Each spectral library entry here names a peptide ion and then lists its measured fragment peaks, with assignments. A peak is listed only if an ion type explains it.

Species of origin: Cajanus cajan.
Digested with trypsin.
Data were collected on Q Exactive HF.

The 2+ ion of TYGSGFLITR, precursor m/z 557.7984
(850.478;100) y(8)
(237.123;83) a(2)
(136.076;21) Imm-Y
(175.119;15) y(1)
(706.424;13) y(6)
(793.455;13) y(7)
(502.334;8) y(4)
(265.118;6) b(2)
(649.400;5) y(5)
(996.504;5) y(9)-NH3
(389.249;5) y(3)
(158.092;4) y(1)-NH3
(1013.542;4) y(9)
(372.224;3) y(3)-NH3
(276.166;3) y(2)
(322.138;2) b(3)
(259.140;2) y(2)-NH3
Confidence: 99%